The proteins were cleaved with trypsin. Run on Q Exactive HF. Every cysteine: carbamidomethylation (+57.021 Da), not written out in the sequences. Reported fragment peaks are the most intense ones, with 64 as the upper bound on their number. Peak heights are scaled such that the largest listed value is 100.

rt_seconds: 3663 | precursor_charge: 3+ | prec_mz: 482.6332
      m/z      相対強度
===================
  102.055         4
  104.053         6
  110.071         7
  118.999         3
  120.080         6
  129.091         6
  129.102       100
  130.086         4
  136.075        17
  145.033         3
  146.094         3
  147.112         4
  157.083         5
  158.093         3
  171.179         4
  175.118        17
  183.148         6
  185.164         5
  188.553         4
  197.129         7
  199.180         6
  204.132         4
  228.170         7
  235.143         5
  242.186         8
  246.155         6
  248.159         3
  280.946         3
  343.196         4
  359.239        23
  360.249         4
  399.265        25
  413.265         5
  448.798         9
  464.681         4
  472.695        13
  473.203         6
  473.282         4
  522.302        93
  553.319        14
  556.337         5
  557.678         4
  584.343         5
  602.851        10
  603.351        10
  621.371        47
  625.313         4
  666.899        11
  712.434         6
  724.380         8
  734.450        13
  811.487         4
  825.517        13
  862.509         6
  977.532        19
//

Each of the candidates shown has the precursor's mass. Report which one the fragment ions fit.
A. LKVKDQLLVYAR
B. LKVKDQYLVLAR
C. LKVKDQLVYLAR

C.

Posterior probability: 0.99
Matched peaks: 136.075 -> imm. Y, 158.093 -> y1-NH3, 175.118 -> y1, 228.170 -> KV internal, 242.186 -> b2, 246.155 -> y2, 343.196 -> VKD internal, 359.239 -> y3, 413.265 -> b7^2+, 522.302 -> y4, 553.319 -> y9^2+, 602.851 -> y10^2+, 603.351 -> y10^2+ 13C, 621.371 -> y5, 666.899 -> y11^2+, 712.434 -> b6, 734.450 -> y6, 825.517 -> b7, 862.509 -> y7, 977.532 -> y8